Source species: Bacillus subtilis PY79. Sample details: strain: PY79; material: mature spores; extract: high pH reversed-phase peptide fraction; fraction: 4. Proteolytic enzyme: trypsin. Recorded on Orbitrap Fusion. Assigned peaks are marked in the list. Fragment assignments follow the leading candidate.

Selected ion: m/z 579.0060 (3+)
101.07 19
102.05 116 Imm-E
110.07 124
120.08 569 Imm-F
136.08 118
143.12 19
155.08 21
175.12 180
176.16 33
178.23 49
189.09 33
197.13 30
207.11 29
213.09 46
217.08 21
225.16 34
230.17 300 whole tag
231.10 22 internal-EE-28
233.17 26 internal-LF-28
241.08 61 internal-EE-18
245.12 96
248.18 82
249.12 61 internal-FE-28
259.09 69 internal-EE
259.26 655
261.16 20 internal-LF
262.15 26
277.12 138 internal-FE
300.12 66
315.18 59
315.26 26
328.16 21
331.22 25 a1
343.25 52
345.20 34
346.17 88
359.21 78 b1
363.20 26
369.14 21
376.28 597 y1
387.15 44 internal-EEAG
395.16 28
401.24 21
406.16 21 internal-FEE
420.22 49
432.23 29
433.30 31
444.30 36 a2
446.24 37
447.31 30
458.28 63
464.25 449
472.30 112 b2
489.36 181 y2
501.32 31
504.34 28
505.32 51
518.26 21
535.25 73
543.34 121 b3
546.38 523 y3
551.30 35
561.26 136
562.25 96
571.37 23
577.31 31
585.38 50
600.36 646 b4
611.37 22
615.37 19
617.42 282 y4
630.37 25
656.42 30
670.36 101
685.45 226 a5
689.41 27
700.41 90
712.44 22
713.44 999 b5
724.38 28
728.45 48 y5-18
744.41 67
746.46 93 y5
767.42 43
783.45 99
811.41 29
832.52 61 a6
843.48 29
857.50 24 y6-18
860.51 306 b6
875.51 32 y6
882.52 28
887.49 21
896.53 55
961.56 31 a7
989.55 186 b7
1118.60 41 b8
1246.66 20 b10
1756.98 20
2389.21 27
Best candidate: [+229.1629]-ELAGLFEEAGLK[+229.1629] (confidence 0.99)
Formula: C74[13C]8H133N15[15N]2O23 | Matched intensity: 60% | Cleavages seen: 11 of 11 | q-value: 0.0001 | Protein match: Demethylmenaquinone methyltransferase (menG, P31113) | Protein positions: 203-214 | Species: Bacillus subtilis | Precursor neutral mass: 1733.996 Da